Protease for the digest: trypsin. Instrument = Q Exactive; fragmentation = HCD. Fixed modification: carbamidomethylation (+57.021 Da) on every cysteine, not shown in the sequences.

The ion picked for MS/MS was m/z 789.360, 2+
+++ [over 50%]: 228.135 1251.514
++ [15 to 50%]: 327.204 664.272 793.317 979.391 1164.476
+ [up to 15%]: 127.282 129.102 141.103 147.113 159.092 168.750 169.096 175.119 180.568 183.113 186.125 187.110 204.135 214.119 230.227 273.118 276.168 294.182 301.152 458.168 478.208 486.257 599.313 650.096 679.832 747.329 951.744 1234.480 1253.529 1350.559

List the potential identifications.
{"INVSGQWEGECNGK": "99%"}

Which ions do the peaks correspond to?
129.102 [y1-H2O]; 147.113 [y1]; 159.092 [Imm-W]; 186.125 [y2-H2O]; 187.110 [y2-NH3]; 204.135 [y2]; 214.119 [internal NV]; 228.135 [b2]; 273.118 [internal SGQ]; 301.152 [y3-NH3]; 327.204 [b3]; 478.208 [y4]; 599.313 [b6]; 664.272 [y6]; 793.317 [y7]; 979.391 [y8]; 1164.476 [y10]; 1234.480 [y11-NH3]; 1251.514 [y11]

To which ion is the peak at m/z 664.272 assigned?
The identity of the m/z 664.272 peak is y6: the last 6 residues (GECNGK), charge 1+.